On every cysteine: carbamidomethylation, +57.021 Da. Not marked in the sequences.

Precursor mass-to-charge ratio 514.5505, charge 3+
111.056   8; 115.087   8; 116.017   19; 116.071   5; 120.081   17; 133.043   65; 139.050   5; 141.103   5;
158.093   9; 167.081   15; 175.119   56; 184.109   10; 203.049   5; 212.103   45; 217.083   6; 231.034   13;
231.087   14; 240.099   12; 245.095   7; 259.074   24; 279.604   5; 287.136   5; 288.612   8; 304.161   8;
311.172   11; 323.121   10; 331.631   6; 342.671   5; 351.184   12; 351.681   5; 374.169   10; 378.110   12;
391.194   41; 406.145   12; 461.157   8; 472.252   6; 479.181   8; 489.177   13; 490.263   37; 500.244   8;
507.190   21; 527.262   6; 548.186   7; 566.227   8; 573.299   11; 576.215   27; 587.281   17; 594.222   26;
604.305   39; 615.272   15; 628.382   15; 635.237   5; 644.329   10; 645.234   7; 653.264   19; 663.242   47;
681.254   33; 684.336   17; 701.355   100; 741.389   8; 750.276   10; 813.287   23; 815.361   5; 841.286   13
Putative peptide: M[+15.9949]E[-18.0106]FTSSCPNVSER [0.90]
Mods: oxidation on M1 and dehydration on E2
Molecular formula: C62H96N18O24S2
Precursor error: +0.7 ppm
Share of listed intensity explained: 73%
Source protein: Beta-crystallin A1 (Cryba1, P02525)
Location: 29-41
Observed mass: 1540.630 Da
Order not fixed by the main ion series: M1-E2
Ions assigned:
111.056   8 "?"; 115.087   8 "?"; 116.017   19 "?"; 116.071   5 "?"; 120.081   17 "immonium F"; 133.043   65 "immonium C(cam)"; 139.050   5 "?"; 141.103   5 "?";
158.093   9 "y1-NH3"; 167.081   15 "?"; 175.119   56 "y1"; 184.109   10 "PN-CO internal"; 203.049   5 "?"; 212.103   45 "PN internal"; 217.083   6 "SE internal"; 231.034   13 "?";
231.087   14 "?"; 240.099   12 "?"; 245.095   7 "?"; 259.074   24 "b2"; 279.604   5 "?"; 287.136   5 "y2-NH3"; 288.612   8 "?"; 304.161   8 "y2";
311.172   11 "PNV internal"; 323.121   10 "?"; 331.631   6 "?"; 342.671   5 "y6-NH3^2+"; 351.184   12 "y6^2+"; 351.681   5 "?"; 374.169   10 "y3-NH3"; 378.110   12 "?";
391.194   41 "y3"; 406.145   12 "b3"; 461.157   8 "?"; 472.252   6 "y4-H2O"; 479.181   8 "?"; 489.177   13 "b4-H2O"; 490.263   37 "y4"; 500.244   8 "?";
507.190   21 "b4"; 527.262   6 "?"; 548.186   7 "?"; 566.227   8 "a5"; 573.299   11 "?"; 576.215   27 "b5-H2O"; 587.281   17 "y5-NH3"; 594.222   26 "b5";
604.305   39 "y5"; 615.272   15 "?"; 628.382   15 "?"; 635.237   5 "?"; 644.329   10 "?"; 645.234   7 "?"; 653.264   19 "a6"; 663.242   47 "b6-H2O";
681.254   33 "b6"; 684.336   17 "y6-NH3"; 701.355   100 "y6"; 741.389   8 "?"; 750.276   10 "?"; 813.287   23 "a7"; 815.361   5 "?"; 841.286   13 "b7"

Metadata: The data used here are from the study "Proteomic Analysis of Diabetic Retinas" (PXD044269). organism=Mus musculus. Sample conditions: strain: C57BL/6J; material: retina; extract: global proteome (no glycan enrichment). Cleaved with trypsin. MS instrument: LTQ Orbitrap Velos | fragmentation: HCD.